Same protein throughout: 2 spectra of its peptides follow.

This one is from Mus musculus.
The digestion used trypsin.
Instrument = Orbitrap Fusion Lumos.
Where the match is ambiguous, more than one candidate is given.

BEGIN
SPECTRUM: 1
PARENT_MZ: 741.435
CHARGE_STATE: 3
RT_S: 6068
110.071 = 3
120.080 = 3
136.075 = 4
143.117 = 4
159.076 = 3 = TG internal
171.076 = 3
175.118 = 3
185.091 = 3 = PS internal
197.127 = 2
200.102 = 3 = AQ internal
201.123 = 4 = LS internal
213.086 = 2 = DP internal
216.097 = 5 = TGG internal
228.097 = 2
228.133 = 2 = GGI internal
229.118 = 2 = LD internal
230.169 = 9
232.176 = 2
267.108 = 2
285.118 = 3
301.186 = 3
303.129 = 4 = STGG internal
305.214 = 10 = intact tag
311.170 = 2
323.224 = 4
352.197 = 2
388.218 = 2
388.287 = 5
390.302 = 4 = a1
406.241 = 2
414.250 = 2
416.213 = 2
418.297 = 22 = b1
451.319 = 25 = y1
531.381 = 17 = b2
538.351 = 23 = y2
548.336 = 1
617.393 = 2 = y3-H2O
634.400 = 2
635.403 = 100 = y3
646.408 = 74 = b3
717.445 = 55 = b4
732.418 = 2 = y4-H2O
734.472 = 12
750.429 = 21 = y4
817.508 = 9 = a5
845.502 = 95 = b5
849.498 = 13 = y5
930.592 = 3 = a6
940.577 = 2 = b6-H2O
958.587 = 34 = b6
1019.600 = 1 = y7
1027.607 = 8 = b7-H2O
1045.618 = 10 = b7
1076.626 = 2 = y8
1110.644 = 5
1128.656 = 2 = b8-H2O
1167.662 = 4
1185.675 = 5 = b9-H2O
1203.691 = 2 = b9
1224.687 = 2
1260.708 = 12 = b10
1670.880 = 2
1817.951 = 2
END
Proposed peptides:
- (tmtpro)-LLDAQLSTGGIVDPSK(tmtpro) - 0.99

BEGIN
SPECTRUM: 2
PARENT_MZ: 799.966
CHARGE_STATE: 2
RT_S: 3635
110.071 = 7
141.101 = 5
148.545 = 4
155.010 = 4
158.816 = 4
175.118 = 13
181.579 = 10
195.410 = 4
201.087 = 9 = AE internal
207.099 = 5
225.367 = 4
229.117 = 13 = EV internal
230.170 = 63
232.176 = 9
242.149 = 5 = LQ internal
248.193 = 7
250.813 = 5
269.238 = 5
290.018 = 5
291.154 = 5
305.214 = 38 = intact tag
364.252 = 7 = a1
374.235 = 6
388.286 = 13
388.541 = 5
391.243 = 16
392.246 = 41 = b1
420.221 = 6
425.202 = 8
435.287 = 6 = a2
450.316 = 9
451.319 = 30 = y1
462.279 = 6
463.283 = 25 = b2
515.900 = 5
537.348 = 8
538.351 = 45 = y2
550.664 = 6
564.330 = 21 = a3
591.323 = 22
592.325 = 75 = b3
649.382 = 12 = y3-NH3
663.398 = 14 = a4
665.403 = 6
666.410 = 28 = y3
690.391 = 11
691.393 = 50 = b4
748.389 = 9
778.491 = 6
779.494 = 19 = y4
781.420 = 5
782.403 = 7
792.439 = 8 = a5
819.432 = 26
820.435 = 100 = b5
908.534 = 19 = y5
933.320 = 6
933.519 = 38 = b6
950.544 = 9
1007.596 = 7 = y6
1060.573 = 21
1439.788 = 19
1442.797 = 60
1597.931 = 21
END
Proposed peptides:
- (tmtpro)-SAEVELQSK(tmtpro) - 0.99

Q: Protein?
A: Plectin (Plec, Q9QXS1).